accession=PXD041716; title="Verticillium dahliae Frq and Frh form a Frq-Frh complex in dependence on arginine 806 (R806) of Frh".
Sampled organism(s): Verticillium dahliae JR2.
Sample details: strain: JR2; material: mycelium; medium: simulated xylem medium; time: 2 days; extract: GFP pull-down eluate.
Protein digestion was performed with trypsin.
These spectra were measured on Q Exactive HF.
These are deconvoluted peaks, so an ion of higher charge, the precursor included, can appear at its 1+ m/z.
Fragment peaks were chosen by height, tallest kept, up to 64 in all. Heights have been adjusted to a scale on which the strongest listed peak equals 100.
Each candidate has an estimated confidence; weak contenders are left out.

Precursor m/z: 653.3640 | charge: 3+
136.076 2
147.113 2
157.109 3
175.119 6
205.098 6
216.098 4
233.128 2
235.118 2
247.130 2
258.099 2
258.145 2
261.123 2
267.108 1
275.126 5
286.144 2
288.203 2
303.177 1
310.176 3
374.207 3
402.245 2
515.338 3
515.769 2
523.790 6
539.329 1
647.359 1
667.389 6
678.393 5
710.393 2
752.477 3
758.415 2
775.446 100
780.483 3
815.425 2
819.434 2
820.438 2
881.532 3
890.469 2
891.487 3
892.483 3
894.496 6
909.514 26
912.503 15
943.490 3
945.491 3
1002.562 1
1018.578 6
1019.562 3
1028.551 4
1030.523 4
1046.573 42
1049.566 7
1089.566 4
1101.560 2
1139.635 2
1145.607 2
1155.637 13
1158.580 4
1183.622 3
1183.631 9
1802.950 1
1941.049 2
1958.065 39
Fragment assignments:
| m/z | ion |
|---|---|
| 136.076 | imm. Y |
| 157.109 | y(1)-H2O |
| 175.119 | y(1) |
| 233.128 | internal PY-CO |
| 235.118 | internal HP |
| 247.130 | internal HH-CO |
| 261.123 | internal PY |
| 267.108 | internal EH |
| 275.126 | internal HH |
| 303.177 | y(2) |
| 374.207 | internal PYL |
| 402.245 | y(3) |
| 523.790 | b(9)++ |
| 539.329 | b(5) |
| 647.359 | parent-H2O+++ |
| 667.389 | b(6) |
| 678.393 | y(5) |
| 758.415 | y(6)-NH3 |
| 775.446 | y(6) |
| 892.483 | b(15)++ |
| 909.514 | b(8) |
| 912.503 | y(7) |
| 1018.578 | a(9) |
| 1046.573 | b(9) |
| 1049.566 | y(8) |
| 1155.637 | a(10) |
| 1183.631 | b(10) |
| 1958.065 | parent |
Plausible peptides:
- RPATLQIEHHPYLVQR: very high
Modified residues: none
Chemical formula: C88H140N28O23
Precursor neutral mass: 1957.070 Da
Order not fixed by the main ion series: R1-L5, I7-E8, Y12-L13